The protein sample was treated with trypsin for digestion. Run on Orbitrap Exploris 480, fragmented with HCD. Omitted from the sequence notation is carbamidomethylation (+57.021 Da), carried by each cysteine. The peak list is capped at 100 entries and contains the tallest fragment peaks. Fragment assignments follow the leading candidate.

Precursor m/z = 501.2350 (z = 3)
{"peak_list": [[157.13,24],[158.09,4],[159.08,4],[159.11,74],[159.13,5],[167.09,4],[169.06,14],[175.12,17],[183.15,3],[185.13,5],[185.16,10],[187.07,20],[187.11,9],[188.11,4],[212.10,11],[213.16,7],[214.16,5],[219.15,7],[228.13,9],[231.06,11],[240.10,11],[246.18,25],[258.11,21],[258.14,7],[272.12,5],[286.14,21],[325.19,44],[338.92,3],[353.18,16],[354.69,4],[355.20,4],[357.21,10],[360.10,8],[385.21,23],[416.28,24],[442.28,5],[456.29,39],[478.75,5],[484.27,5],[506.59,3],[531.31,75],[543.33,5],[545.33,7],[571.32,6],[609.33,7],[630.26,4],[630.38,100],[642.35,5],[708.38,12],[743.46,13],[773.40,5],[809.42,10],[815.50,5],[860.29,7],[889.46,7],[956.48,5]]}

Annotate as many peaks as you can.
* 158.09 = y1-NH3
* 159.11 = a2
* 175.12 = y1
* 187.11 = b2
* 354.69 = y6²⁺
* 360.10 = internal DDE
* 456.29 = y4
* 478.75 = y8²⁺
* 571.32 = y5
* 708.38 = y6
* 809.42 = y7
* 956.48 = y8

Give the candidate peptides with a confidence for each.
SVDDEFTHDPIAR
Confidence: almost certain
Alternatives: -

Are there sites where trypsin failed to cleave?
There are none.

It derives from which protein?
Fe2+ transport system protein A (feoA, Q1LAS6), residues 16 to 28.